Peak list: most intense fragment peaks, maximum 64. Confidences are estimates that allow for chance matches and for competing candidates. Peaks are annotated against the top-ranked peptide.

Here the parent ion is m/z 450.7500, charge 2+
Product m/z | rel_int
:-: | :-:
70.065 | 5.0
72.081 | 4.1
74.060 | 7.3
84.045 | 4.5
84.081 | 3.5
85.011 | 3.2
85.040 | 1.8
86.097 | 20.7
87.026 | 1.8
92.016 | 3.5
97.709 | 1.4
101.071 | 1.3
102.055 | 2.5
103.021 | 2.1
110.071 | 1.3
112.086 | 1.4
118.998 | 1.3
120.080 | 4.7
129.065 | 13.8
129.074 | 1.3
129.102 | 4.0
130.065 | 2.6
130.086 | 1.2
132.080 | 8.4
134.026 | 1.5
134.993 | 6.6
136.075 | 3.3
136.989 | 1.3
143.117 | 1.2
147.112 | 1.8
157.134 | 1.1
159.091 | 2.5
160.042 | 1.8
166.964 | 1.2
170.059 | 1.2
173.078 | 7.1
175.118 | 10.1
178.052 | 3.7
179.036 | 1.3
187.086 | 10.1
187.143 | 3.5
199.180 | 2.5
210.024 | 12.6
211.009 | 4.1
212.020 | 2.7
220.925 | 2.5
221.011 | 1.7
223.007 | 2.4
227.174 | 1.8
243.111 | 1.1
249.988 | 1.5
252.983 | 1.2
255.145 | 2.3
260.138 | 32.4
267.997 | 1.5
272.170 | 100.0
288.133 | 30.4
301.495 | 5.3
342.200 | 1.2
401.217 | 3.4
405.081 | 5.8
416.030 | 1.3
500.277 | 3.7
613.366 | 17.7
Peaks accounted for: y1 at 175.118 | y2 at 272.170 | y4 at 500.277 | y5 at 613.366 | b2 at 288.133 | b3 at 401.217 | y2-NH3 at 255.145 | a2 at 260.138 | int LL-CO at 199.180 | int LL at 227.174 | int LLD at 342.200 | immonium P at 70.065 | immonium T at 74.060 | immonium L/I at 86.097 | immonium R-NH3 at 112.086 | immonium W at 159.091
Peptide call: WTLLDPR
Confidence: highly likely, 85%
Close rivals: anything else - less likely, 15%
Modified residues: none
Calculated monoisotopic mass: 899.4865 Da
Error: -1.2 ppm
Backbone bonds with an ion: 4 of 6
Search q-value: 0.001
Source protein: Sterol 26-hydroxylase, mitochondrial (Cyp27a1, Q9DBG1)
Position in protein: 11-17
Protein's organism: Mus musculus
Measured neutral mass: 899.485 Da

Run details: Organisms in this study: Homo sapiens and Mus musculus. The enzyme used for digestion was trypsin. Instrument for these spectra: Q Exactive.